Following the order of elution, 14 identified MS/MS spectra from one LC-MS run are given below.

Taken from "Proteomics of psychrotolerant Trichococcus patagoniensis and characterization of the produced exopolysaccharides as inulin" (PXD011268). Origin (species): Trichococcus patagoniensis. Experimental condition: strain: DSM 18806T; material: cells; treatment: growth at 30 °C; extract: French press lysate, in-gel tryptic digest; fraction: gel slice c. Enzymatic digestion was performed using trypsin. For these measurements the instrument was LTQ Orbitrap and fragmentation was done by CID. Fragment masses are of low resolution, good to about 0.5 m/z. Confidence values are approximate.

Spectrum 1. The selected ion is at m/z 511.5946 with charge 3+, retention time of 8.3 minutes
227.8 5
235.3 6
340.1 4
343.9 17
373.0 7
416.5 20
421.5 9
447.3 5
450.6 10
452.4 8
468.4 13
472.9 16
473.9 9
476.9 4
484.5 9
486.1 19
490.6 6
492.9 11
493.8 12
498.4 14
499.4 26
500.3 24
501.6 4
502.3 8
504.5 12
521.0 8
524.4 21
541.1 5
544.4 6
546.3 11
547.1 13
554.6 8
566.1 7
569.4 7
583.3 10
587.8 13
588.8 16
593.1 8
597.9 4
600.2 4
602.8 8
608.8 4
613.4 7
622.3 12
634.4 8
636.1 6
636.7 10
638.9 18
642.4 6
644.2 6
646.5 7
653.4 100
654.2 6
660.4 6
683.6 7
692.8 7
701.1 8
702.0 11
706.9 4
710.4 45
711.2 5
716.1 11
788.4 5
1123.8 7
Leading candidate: INEETDGVRKESR
Assignment confidence: 0.99
Fragment annotation: 340.1: b3-17, 416.5: y7(2+), 486.1: b4, 502.3: y4-17, 524.4: y9(2+), 588.8: y10(2+), 636.7: b11(2+), 653.4: y11(2+), 710.4: y12(2+)

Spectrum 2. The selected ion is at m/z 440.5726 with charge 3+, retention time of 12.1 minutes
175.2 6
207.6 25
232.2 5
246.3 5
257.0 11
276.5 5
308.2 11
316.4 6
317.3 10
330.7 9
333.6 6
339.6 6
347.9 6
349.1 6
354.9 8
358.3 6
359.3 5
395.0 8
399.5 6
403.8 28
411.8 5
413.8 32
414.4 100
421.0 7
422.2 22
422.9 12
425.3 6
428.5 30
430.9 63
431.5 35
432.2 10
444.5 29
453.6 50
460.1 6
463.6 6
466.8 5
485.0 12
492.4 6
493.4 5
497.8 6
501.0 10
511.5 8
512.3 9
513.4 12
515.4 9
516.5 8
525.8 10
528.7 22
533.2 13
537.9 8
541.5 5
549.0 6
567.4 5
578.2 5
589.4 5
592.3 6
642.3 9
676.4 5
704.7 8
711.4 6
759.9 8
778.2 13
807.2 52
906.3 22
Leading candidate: KITM(+15.99)TSEVPAAR
Assignment confidence: 0.99
Fragment annotation: 175.2: y1, 207.6: y4(2+), 246.3: y2, 317.3: y3, 330.7: b6-18(2+), 339.6: b6(2+), 414.4: y4, 453.6: b8(2+), 513.4: y5, 537.9: b10(2+), 642.3: y6, 807.2: b7, 906.3: b8

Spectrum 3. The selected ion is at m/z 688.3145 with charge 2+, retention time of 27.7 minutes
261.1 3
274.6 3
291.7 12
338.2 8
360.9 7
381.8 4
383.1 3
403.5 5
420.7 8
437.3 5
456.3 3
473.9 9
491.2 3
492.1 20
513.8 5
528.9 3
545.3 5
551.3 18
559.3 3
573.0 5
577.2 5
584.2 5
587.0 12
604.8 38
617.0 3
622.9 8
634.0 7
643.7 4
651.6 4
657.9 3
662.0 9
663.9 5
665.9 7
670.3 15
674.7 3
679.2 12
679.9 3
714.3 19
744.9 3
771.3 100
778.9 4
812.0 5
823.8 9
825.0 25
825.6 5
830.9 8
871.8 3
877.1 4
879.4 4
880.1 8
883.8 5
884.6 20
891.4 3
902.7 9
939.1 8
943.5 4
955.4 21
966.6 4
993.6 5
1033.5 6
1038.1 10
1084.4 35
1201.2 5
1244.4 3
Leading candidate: MC(+57.02)EALGYNVYR
Assignment confidence: 0.99
Fragment annotation: 291.7: b2, 338.2: y2, 437.3: y3, 473.9: b4-18, 492.1: b4, 551.3: y4, 577.2: a5, 587.0: b5-18, 604.8: b5, 622.9: y10(2+), 662.0: b6, 679.2: parent-18(2+), 714.3: y5, 771.3: y6, 884.6: y7, 939.1: b8, 955.4: y8, 1038.1: b9, 1084.4: y9, 1201.2: b10, 1244.4: y10

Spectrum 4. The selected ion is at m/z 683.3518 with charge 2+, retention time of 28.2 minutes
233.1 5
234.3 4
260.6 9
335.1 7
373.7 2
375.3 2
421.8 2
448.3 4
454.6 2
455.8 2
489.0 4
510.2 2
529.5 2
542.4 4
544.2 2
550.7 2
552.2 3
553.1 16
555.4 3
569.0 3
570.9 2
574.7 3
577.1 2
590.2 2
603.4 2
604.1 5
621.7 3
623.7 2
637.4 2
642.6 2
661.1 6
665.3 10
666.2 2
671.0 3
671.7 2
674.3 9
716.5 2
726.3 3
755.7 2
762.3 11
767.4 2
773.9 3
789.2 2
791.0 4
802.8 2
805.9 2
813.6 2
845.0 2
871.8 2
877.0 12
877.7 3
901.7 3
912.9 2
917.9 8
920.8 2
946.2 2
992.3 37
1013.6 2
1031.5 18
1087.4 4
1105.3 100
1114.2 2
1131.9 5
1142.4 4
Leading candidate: FIIDDGQEITSK
Assignment confidence: 0.99
Fragment annotation: 233.1: a2, 335.1: y3, 448.3: y4, 489.0: b4, 553.1: y10(2+), 604.1: b5, 661.1: b6, 674.3: parent-18(2+), 762.3: y7, 789.2: b7, 877.0: y8, 992.3: y9, 1031.5: b9, 1087.4: y10-18, 1105.3: y10

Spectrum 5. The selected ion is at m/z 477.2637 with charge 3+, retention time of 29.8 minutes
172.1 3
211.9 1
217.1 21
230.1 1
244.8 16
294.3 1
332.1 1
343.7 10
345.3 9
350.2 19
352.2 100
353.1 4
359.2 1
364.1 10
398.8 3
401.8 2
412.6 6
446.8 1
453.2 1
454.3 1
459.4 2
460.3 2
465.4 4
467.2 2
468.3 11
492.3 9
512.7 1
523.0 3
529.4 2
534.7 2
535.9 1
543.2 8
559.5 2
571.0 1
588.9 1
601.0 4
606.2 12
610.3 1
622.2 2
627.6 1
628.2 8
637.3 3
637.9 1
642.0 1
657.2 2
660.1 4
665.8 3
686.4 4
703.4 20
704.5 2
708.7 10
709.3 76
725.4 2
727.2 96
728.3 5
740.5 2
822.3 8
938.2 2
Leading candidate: VGVKEDVPNFGLR
Assignment confidence: 0.99
Fragment annotation: 345.3: y3, 352.2: y6(2+), 364.1: b7(2+), 412.6: b8(2+), 492.3: y4, 543.2: b10(2+), 606.2: y5, 628.2: b6 or b12(2+), 637.3: y11(2+), 665.8: y12(2+), 686.4: y6-17, 703.4: y6, 704.5: y6 13C, 709.3: b7-18, 727.2: b7, 728.3: b7 13C

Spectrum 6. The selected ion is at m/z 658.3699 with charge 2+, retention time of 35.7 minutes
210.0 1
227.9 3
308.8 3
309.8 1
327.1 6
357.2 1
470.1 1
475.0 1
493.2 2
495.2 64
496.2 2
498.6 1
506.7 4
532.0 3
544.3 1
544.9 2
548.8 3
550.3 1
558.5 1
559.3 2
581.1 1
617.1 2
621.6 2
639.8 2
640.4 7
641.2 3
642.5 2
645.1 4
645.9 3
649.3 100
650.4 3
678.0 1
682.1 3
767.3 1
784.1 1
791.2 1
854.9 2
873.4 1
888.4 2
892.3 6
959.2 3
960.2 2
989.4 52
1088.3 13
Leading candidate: QVVPPLTEAFSK
Assignment confidence: 0.90
Fragment annotation: 227.9: b2, 327.1: b3, 495.2: y9(2+), 544.9: y10(2+), 649.3: parent-18(2+), 682.1: y6, 892.3: y8, 989.4: y9, 1088.3: y10

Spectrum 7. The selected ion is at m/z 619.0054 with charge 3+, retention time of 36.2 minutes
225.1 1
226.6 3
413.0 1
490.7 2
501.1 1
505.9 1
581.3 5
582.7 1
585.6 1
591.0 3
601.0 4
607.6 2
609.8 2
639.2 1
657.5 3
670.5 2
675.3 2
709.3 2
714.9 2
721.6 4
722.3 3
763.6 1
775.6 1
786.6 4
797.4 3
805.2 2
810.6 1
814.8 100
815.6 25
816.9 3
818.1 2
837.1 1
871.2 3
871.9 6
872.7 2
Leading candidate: ILGEENVEVLEKMPVR
Assignment confidence: 0.90
Fragment annotation: 657.5: y11(2+), 786.6: y13(2+), 814.8: y14(2+)

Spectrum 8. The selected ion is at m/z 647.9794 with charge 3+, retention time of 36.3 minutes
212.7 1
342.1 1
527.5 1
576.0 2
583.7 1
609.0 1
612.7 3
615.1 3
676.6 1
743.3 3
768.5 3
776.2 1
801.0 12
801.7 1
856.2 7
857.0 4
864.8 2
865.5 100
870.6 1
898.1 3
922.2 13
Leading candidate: VLEDNFGEDEMAVAFKK
Assignment confidence: 0.90
Fragment annotation: 612.7: y11(2+), 615.1: y16(3+), 743.3: y13(2+), 801.0: y14(2+), 856.2: y15-18(2+), 865.5: y15(2+), 922.2: y16(2+)

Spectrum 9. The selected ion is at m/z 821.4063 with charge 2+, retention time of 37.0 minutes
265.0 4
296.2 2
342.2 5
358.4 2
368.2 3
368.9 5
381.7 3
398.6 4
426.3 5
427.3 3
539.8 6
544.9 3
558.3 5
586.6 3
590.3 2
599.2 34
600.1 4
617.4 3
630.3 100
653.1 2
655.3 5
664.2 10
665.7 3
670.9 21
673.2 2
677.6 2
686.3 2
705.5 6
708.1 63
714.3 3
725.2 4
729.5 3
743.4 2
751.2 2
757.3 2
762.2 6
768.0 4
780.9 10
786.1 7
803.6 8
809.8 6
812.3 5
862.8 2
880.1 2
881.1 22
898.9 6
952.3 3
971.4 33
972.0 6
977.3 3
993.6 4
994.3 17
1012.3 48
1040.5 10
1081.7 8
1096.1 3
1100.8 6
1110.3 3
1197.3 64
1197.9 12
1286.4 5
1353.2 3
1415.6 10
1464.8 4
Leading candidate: ILSMPEPMIPEDGGR
Assignment confidence: 0.99
Fragment annotation: 296.2: b3-18, 599.2: y11(2+), 630.3: y6, 708.1: y13(2+), 725.2: y7-18, 812.3: parent-18(2+), 881.1: b8-18, 971.4: y9, 994.3: b9-18, 1012.3: b9, 1197.3: y11, 1415.6: y13

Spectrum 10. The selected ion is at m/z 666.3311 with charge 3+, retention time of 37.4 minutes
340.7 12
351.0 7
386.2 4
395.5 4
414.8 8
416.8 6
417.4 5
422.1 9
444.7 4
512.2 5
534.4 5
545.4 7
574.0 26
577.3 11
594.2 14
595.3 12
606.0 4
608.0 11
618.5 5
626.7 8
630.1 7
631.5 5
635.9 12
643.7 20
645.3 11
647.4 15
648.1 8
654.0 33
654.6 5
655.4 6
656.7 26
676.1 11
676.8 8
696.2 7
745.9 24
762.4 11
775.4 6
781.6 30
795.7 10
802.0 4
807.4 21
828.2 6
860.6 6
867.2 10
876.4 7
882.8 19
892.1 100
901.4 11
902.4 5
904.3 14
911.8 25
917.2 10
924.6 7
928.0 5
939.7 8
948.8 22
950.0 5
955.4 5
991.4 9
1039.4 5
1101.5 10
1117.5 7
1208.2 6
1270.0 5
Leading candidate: SSTAAGDRM(+15.99)DEAIIQFIR
Assignment confidence: 0.90
Fragment annotation: 395.5: y6(2+), 762.4: y12(2+), 781.6: b15(2+) or y13-18(2+), 860.6: y7, 876.4: b9-17, 911.8: y16(2+) or b17(2+), 955.4: y17(2+)

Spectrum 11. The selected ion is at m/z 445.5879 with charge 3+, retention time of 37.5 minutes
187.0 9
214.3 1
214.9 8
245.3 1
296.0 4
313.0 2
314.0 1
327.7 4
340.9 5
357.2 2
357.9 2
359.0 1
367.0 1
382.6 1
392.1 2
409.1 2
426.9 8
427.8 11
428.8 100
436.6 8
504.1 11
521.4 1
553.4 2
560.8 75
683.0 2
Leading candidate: DVLLNKVWGYK
Assignment confidence: 0.99
Fragment annotation: 187.0: a2, 214.9: b2, 504.1: y8(2+) or b9-18(2+), 560.8: y9(2+)

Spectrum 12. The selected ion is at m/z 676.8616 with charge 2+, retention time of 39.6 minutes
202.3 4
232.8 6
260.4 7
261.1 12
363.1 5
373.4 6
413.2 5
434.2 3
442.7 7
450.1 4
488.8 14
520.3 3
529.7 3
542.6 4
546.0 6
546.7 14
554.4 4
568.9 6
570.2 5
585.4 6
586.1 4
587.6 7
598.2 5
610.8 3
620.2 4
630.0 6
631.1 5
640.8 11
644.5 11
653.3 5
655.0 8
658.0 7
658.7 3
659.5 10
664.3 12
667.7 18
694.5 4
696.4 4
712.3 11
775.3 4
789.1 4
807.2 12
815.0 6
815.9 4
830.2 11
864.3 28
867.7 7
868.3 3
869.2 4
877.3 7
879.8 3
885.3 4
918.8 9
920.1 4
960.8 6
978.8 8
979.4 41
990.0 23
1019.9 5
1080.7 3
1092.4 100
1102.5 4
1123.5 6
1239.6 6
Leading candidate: LFLDGPYLATDK
Assignment confidence: 0.99
Fragment annotation: 261.1: b2, 363.1: y3, 434.2: y4, 546.7: y10(2+), 620.2: y11(2+), 667.7: parent-18(2+), 807.2: y7, 864.3: y8, 979.4: y9, 1092.4: y10

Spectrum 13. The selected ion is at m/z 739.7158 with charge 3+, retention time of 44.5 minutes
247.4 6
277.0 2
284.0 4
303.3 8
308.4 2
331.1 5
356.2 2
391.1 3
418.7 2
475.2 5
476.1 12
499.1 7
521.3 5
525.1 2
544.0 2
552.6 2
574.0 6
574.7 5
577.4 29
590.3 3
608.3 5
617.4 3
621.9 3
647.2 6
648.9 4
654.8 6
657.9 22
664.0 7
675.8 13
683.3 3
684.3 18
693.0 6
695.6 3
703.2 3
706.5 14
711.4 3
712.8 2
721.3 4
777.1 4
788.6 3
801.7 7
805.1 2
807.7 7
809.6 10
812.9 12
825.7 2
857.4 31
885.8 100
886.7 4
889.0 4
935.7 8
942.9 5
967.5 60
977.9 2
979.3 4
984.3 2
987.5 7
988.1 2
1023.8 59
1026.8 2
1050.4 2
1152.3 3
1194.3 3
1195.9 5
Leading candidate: VALYGVDFLM(+15.99)QDKLNEFAK
Assignment confidence: 0.90
Fragment annotation: 476.1: y4-18 or a5, 590.3: y5-18, 608.3: y5, 675.8: b12-18(2+), 721.3: y6, 857.4: y14(2+), 885.8: y15(2+), 967.5: y16(2+), 1023.8: y17(2+)

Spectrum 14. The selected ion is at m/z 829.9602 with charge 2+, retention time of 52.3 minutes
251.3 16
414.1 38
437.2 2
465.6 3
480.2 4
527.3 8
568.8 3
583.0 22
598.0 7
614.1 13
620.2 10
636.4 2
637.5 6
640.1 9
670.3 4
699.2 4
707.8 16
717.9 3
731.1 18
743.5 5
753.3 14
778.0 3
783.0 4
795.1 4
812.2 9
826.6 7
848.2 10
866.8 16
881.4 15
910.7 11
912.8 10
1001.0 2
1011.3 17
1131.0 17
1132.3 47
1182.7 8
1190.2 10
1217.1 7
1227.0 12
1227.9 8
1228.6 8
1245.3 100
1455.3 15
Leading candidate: FSGEDLEQLLIPIGK
Assignment confidence: 0.99
Fragment annotation: 414.1: y4, 527.3: y5, 620.2: y11(2+), 640.1: y6, 753.3: y7, 778.0: b7, 881.4: y8, 1001.0: b9-18, 1132.3: b10, 1228.6: b11-17, 1245.3: b11, 1455.3: b13